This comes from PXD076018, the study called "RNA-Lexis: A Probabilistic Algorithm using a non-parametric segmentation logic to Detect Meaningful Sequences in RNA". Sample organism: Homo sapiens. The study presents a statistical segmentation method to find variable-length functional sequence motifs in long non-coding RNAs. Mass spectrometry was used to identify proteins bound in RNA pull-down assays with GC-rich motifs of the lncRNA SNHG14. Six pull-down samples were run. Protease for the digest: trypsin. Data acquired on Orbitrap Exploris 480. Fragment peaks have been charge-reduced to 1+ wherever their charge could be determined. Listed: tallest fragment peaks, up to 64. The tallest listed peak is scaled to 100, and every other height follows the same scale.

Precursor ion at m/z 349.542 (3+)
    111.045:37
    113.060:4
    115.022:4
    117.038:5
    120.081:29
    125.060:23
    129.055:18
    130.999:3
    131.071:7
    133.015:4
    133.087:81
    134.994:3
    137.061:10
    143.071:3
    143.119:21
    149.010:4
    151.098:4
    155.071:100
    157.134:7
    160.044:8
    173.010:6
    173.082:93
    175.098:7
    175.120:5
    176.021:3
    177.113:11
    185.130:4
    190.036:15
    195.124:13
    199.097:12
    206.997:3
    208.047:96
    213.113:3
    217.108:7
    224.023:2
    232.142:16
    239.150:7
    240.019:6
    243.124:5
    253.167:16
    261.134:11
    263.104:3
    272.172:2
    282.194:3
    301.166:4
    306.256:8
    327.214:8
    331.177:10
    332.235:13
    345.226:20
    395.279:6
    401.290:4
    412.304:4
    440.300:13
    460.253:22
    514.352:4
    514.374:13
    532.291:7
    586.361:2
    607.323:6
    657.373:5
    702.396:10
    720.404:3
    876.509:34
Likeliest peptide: [Carbamidomethyl]-IRIFDLGR
Confidence in the match: toss-up, 50%
Next best: none in contention
Observed mass: 1045.604 Da
What each peak is: 175.12 = y1, 232.14 = y2, 345.23 = y3, 460.25 = y4, 607.32 = y5, 720.40 = y6, 876.51 = y7, 327.21 = b2, 440.30 = b3, 702.40 = b5, 143.12 = a1, 412.30 = a3, 532.29 = internal RIFD, 120.08 = imm(F)